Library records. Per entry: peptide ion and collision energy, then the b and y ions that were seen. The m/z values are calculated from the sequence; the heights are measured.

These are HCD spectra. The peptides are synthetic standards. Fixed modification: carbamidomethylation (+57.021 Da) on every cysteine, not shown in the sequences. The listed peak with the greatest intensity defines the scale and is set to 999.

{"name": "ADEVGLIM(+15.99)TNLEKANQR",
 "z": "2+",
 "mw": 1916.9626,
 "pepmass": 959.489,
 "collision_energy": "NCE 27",
 "peaks": [[175.119, 166, "y1"], [187.071, 166, "b2"], [316.114, 666, "b3"], [415.182, 166, "b4"], [417.220, 333, "y3"], [472.204, 333, "b5"], [488.258, 500, "y4"], [585.288, 666, "b6"], [616.353, 500, "y5"], [667.348, 333, "y11²⁺"], [698.372, 333, "b7"], [723.890, 333, "y12²⁺"], [745.395, 333, "y6"], [752.401, 833, "y13²⁺"], [801.935, 666, "y14²⁺"], [858.479, 333, "y7"], [866.457, 666, "y15²⁺"], [972.522, 500, "y8"], [1073.570, 833, "y9"], [1220.605, 999, "y10"], [1333.689, 500, "y11"], [1503.795, 500, "y13"]]}

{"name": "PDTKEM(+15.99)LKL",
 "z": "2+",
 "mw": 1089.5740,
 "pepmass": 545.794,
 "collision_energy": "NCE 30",
 "peaks": [[132.102, 80, "y1"], [213.087, 799, "b2"], [260.197, 400, "y2"], [314.135, 240, "b3"], [373.281, 80, "y3"], [389.231, 40, "y6²⁺"], [416.199, 40, "b7²⁺"], [439.754, 519, "y7²⁺"], [442.230, 120, "b4"], [480.247, 999, "b8²⁺"], [497.268, 240, "y8²⁺"], [520.316, 80, "y4"], [571.272, 80, "b5"], [649.359, 200, "y5"], [718.308, 80, "b6"], [777.454, 120, "y6"], [831.392, 280, "b7"], [878.502, 400, "y7"], [993.529, 280, "y8"]]}

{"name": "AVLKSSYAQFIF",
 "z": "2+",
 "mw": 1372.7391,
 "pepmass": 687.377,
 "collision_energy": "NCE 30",
 "peaks": [[166.086, 130, "y1"], [171.113, 280, "b2"], [279.170, 320, "y2"], [284.197, 80, "b3"], [375.213, 20, "b7²⁺"], [410.732, 210, "b8²⁺"], [412.292, 30, "b4"], [426.239, 20, "y3"], [474.761, 340, "b9²⁺"], [499.324, 20, "b5"], [548.295, 200, "b10²⁺"], [586.356, 30, "b6"], [749.419, 160, "b7"], [820.456, 280, "b8"], [948.515, 999, "b9"], [1095.583, 549, "b10"], [1203.641, 20, "y10"]]}

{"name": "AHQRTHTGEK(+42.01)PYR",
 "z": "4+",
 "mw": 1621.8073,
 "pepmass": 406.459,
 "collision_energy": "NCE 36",
 "peaks": [[175.119, 410, "y1"], [209.103, 360, "b2"], [218.121, 150, "y3²⁺"], [337.162, 40, "b3"], [338.182, 320, "y2"], [366.188, 70, "b6²⁺"], [416.712, 60, "b7²⁺"], [435.235, 999, "y3"], [445.223, 90, "b8²⁺"], [493.263, 40, "b4"], [509.744, 110, "b9²⁺"], [594.311, 40, "b5"], [605.341, 40, "y4"], [731.370, 120, "b6"], [791.405, 10, "y6"], [1018.481, 10, "b9"]]}

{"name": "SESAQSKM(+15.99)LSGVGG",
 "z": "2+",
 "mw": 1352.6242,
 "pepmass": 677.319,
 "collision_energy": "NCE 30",
 "peaks": [[133.061, 390, "y2"], [217.082, 999, "b2"], [232.129, 270, "y3"], [289.151, 170, "y4"], [304.114, 430, "b3"], [375.151, 200, "b4"], [376.183, 170, "y5"], [433.190, 60, "b8²⁺"], [489.267, 160, "y6"], [489.732, 80, "b9²⁺"], [490.247, 60, "y10²⁺"], [503.210, 150, "b5"], [533.248, 210, "b10²⁺"], [561.758, 609, "b11²⁺"], [590.242, 120, "b6"], [611.293, 180, "b12²⁺"], [639.803, 50, "b13²⁺"], [718.337, 110, "b7"], [764.397, 150, "y8"], [851.429, 360, "y9"], [865.372, 140, "b8"], [978.456, 350, "b9"], [979.488, 300, "y10"], [1050.525, 110, "y11"], [1065.488, 200, "b10"], [1122.510, 659, "b11"], [1137.557, 170, "y12"], [1221.578, 50, "b12"]]}